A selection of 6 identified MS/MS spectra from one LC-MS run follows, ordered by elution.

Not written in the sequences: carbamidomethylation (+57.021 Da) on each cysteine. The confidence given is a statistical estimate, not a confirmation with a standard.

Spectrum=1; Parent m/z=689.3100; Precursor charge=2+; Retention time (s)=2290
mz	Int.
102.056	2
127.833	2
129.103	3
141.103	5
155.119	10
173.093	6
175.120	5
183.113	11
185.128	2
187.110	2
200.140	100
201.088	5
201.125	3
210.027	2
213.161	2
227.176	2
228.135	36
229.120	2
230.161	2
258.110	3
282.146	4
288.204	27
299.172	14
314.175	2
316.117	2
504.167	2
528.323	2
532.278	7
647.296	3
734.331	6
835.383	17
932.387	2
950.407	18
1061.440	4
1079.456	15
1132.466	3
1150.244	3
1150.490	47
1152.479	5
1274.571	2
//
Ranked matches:
1) NIAEDTSDEDLR (near certain)
Molecular formula: C54H88N16O26
Intensity explained: 85%
Peak identities: 200.140 is a2; 1150.490 is y10; 228.135 is b2; 288.204 is y2; 950.407 is y8; 835.383 is y7; 1079.456 is y9; 299.172 is b3; 532.278 is y4; 173.093 is AE-CO internal; 734.331 is y6; 175.120 is y1; 201.088 is AE internal; 282.146 is b3-NH3; 1061.440 is y9-H2O; 647.296 is y5; 1132.466 is y10-H2O; 201.125 is DL-CO internal; 316.117 is AED internal; 932.387 is y8-H2O; 102.056 is immonium E; 185.128 is IA internal; 314.175 is IAE internal; 229.120 is DL internal

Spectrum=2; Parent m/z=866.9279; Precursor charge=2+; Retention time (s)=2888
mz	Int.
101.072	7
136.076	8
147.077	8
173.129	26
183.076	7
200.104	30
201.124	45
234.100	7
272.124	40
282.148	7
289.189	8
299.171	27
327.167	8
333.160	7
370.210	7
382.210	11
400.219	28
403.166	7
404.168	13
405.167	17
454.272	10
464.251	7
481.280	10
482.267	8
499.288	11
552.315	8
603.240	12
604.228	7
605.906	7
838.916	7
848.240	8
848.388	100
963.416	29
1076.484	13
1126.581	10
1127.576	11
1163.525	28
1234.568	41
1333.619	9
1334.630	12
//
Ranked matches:
1) TVAQVASLDPSNSSNSR (very likely)
Molecular formula: C69H117N23O29
Intensity explained: 66%
Peak identities: 848.388 is y8; 201.124 is b2; 1234.568 is y12; 200.104 is AQ internal; 963.416 is y9; 400.219 is b4; 1163.525 is y11; 299.171 is VAQ internal; 173.129 is a2; 1334.630 is y13 M+1; 499.288 is b5; 382.210 is b4-H2O; 481.280 is b5-H2O; 1333.619 is y13; 552.315 is b6-H2O; 482.267 is b5-NH3; 101.072 is immonium Q; 370.210 is AQVA internal

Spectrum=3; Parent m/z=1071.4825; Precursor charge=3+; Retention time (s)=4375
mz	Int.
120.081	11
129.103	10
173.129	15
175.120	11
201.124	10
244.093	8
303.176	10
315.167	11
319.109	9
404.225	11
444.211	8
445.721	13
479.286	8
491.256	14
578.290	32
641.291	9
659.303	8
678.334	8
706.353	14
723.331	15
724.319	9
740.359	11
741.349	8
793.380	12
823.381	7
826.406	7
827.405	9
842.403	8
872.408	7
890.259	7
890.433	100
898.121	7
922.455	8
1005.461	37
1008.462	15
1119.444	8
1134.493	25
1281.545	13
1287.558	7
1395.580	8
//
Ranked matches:
1) SLNENTVTVGDNSLEDENFEDPSQSSTQR (very likely)
Molecular formula: C129H202N38O58
Intensity explained: 72%
Protein: Uncharacterized protein (MARPO_0077s0041, A0A2R6WLL1)
Location: 631-659
Species: Marchantia polymorpha
Peak identities: 890.433 is y8; 1005.461 is y9; 578.290 is y5; 1134.493 is y10; 173.129 is a2; 491.256 is y4; 706.353 is y6; 445.721 is y8++; 793.380 is y7; 404.225 is y3; 315.167 is b3; 120.081 is immonium F; 740.359 is b7-H2O; 175.120 is y1; 303.176 is y2; 201.124 is b2; 641.291 is y11++; 444.211 is b4; 842.403 is b8-NH3; 244.093 is NE internal; 741.349 is b7-NH3; 1119.444 is y20-NH3++; 659.303 is b6

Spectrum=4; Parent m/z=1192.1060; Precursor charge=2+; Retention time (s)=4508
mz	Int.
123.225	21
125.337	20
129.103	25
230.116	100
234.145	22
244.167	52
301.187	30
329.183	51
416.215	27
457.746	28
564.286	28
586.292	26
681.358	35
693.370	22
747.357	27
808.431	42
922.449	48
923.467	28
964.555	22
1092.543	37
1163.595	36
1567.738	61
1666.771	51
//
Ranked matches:
1) SAAVSTSLVSDTTAAVDSGGFSKPK (very likely)
Molecular formula: C101H167N27O39
Intensity explained: 54%
Peak identities: 230.116 is b3; 1567.738 is y16; 244.167 is y2; 329.183 is b4; 922.449 is y9; 1163.595 is y12; 301.187 is a4; 416.215 is b5; 586.292 is b7-H2O; 129.103 is y1-H2O

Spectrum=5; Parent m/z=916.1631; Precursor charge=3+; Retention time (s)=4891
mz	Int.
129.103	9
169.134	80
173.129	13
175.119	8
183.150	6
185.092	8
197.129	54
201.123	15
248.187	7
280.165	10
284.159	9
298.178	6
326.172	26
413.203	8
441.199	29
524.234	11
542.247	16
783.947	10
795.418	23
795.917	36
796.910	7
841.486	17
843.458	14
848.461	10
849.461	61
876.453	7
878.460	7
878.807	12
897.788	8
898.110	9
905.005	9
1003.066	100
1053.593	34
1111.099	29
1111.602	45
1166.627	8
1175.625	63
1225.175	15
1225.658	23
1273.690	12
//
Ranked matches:
1) ISPVEDTPVIENGIRETPVQGLVQR (very likely)
Molecular formula: C119H200N34O40
Intensity explained: 61%
Protein: Uncharacterized protein (AXG93_3384s1030, A0A176WEW8)
Location: 275-299
Species: Marchantia polymorpha
Peak identities: 1003.066 is y18++; 1175.625 is y21++; 849.461 is y23+++; 1111.602 is y20++ M+1; 1053.593 is y19++; 1111.099 is y20++; 441.199 is PVED internal; 326.172 is PVE internal; 542.247 is PVEDT internal; 201.123 is b2; 1225.175 is y22++; 173.129 is a2; 1273.690 is y23++; 848.461 is y15++; 783.947 is y14++; 280.165 is b3-H2O; 905.005 is y16++; 284.159 is SPV internal; 175.119 is y1; 1166.627 is y21-H2O++; 413.203 is SPVE internal; 298.178 is b3

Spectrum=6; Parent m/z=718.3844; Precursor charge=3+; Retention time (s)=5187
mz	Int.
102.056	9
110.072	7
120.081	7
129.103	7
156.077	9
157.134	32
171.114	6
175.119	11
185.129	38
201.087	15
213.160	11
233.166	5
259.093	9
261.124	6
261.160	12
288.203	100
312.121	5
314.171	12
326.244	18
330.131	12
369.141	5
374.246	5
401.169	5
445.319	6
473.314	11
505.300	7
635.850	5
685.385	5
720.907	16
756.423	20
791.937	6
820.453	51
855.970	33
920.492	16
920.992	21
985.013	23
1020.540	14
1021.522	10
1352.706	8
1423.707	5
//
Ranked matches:
1) IAEEAGAAAVMALERVPADIR (near certain)
Molecular formula: C92H157N27O30S
Intensity explained: 77%
Protein: pyridoxal 5'-phosphate synthase (glutamine hydrolyzing) (AXG93_2590s1040, A0A176VQC0)
Location: 49-69
Species: Marchantia polymorpha
Peak identities: 288.203 is y2; 820.453 is y16++; 185.129 is b2; 855.970 is y17++; 157.134 is a2; 985.013 is y19++; 920.992 is y18++ M+1; 756.423 is y14++; 920.492 is y18++; 720.907 is y13++; 201.087 is AE internal; 1020.540 is y20++; 330.131 is AEE internal; 314.171 is b3; 175.119 is y1; 102.056 is immonium E; 259.093 is EE internal; 791.937 is y15++; 171.114 is AV internal; 401.169 is AEEA internal; 685.385 is y12++; 312.121 is AEE-H2O internal; 635.850 is y11++

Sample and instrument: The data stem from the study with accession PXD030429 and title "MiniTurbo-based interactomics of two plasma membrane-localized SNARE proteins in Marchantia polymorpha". Organism(s): Marchantia polymorpha. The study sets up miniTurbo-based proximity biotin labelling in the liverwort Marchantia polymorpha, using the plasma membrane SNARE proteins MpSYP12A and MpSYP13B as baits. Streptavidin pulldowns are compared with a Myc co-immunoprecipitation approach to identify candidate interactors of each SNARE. Digested with trypsin. Run on Q Exactive, fragmented with HCD.